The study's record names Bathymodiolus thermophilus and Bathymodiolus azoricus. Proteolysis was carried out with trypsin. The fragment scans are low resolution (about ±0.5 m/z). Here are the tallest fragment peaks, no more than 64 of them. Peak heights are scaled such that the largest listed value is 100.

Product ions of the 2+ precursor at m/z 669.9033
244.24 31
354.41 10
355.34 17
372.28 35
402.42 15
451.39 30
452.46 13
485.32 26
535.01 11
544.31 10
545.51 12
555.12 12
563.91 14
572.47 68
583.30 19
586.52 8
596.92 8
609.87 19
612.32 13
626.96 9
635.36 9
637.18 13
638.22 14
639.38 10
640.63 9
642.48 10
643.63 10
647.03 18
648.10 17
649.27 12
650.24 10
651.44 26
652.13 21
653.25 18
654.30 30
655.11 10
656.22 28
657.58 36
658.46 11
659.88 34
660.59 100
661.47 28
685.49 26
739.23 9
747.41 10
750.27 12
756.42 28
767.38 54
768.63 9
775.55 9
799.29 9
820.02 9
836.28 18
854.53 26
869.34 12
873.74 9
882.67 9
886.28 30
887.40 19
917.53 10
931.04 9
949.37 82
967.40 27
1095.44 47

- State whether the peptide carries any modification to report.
  The answer is no.

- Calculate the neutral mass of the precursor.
  The neutral mass is 1337.792 Da, from (m/z − 1.00728) × 2.

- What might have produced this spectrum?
  1) VLQEIAISIQPK - high, 99%

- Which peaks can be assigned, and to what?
  244.24 y(2), 372.28 y(3), 485.32 y(4), 563.91 y(10) 2+, 572.47 y(5), 583.30 b(5), 654.30 b(6), 655.11 b(6) isotope, 660.59 precursor-H2O 2+, 685.49 y(6), 756.42 y(7), 767.38 b(7), 854.53 b(8), 869.34 y(8), 967.40 b(9), 1095.44 b(10)

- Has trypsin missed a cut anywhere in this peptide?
  Missed sites: 0.

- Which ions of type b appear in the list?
  b5, b6, b7, b8, b9 and b10.

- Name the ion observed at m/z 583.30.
  m/z 583.30 is labelled b(5), which refers to the first 5 residues (VLQEI), charge 1+.

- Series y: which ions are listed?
  y2, y3, y4, y5, y6, y7, y8 and y10.